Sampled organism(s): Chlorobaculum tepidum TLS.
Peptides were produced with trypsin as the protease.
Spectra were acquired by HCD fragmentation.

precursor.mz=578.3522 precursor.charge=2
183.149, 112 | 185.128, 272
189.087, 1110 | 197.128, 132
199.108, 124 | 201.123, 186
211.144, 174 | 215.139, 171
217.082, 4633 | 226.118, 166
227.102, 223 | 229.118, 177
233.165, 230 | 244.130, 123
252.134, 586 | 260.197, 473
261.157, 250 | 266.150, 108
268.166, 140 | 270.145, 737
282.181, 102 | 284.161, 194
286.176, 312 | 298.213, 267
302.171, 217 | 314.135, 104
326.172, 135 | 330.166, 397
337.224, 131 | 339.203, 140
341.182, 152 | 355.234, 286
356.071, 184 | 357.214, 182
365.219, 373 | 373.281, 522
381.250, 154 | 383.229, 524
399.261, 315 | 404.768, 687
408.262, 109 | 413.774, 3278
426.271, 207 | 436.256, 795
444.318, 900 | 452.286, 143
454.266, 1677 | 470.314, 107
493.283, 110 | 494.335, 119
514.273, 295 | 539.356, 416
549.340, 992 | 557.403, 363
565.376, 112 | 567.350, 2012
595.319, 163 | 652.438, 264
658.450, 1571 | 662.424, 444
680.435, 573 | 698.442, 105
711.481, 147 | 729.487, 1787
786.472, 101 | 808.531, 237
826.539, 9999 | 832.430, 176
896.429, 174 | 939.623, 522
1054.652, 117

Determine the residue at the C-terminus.
K, lysine.

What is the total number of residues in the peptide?
The peptide is 11 residues long.

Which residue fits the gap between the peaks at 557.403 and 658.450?
Subtraction gives 101.047, which matches the residue mass of threonine (T) (101.048).

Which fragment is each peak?
- 260.197: y2 +LK
- 373.281: y3 +L
- 444.318: y4 +A
- 557.403: y5 +I
- 658.450: y6 +T
- 729.487: y7 +A
- 826.539: y8 +P
- 413.774: y8^2
- 939.623: y9 +I
- 470.314: y9^2
- 1054.652: y10 +D
- 217.082: b2 +TD
- 330.166: b3 +I
- 711.481: y7-H2O
- 808.531: y8-H2O
- 404.768: y8-H2O^2
- 189.087: a2
- 302.171: a3
- 183.149: internal IP-CO
- 185.128: internal IA
- 197.128: internal TI-H2O
- 201.123: internal DI-CO
- 211.144: internal IP
- 215.139: internal TI
- 229.118: internal DI
- 252.134: internal PAT-H2O
- 268.166: internal ATI-H2O
- 270.145: internal PAT
- 282.181: internal IPA
- 286.176: internal ATI
- 298.213: internal IAL
- 326.172: internal DIP
- 357.214: internal ATIA
- 383.229: internal IPAT
- 399.261: internal TIAL
- 454.266: internal PATIA
- 567.350: internal PATIAL

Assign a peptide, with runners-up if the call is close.
TDIPATIALLK
Match confidence: very strong, 99%

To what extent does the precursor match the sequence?
The calculated m/z is 578.3528, so the error is -1.1 ppm.

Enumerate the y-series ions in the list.
y2, y3, y4, y5, y6, y7, y8, y9 and y10.

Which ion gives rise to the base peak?
Assignment for m/z 826.539: y8, i.e. the last 8 residues (PATIALLK), charge 1+.

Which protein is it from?
Peptidyl-prolyl cis-trans isomerase SurA (surA, Q8KAA2), residues 294 to 304.